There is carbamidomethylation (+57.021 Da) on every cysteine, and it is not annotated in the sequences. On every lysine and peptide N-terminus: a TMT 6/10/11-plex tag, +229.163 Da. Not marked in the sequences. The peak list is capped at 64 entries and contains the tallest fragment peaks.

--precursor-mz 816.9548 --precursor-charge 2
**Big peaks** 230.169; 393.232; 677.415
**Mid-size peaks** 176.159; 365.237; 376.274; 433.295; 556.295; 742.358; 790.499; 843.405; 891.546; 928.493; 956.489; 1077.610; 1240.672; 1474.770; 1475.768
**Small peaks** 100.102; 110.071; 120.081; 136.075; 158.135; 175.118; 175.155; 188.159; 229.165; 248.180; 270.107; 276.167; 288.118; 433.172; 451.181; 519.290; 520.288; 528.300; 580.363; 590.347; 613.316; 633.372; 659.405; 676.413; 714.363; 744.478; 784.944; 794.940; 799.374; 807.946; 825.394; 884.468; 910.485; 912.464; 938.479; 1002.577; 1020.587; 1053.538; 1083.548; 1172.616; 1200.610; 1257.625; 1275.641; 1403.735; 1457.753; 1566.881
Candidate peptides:
* YYGETLPFGK [very strong, 99%]
Modified residues: only the fixed ones | Elemental formula: C73[13C]8H119N13[15N]2O20 | Theoretical neutral mass: 1631.8965 Da | Precursor mass error: -0.9 ppm | Intensity explained: 80% | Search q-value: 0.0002 | Protein: Lysosomal Pro-X carboxypeptidase (NEMVEDRAFT_v1g120931, A7SJW1) | Position in protein: 67-76 | Order not fixed by the main ion series: none
What each peak is: 120.081 -> imm F, 136.075 -> imm Y, 230.169 -> tag ion, 270.107 -> internal GET-18, 288.118 -> internal GET, 365.237 -> a1, 376.274 -> y1, 393.232 -> b1, 433.295 -> y2, 451.181 -> internal YGET, 528.300 -> a2, 556.295 -> b2, 580.363 -> y3, 613.316 -> b3, 659.405 -> y4-18, 677.415 -> y4, 714.363 -> a4, 742.358 -> b4, 790.499 -> y5, 807.946 -> precursor-18^2, 825.394 -> b5-18, 843.405 -> b5, 891.546 -> y6, 928.493 -> a6, 938.479 -> b6-18, 956.489 -> b6, 1002.577 -> y7-18, 1020.587 -> y7, 1053.538 -> b7, 1077.610 -> y8, 1172.616 -> a8, 1200.610 -> b8, 1240.672 -> y9, 1257.625 -> b9

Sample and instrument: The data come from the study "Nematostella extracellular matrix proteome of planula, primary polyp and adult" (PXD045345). Sample origin: Nematostella vectensis. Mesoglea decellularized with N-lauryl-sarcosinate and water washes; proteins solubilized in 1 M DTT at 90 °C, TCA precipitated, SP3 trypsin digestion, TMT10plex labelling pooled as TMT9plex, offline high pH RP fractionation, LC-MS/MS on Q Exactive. Recorded for this sample: material: decellularized mesoglea (extracellular matrix). The digestion used trypsin. MS instrument: Q Exactive.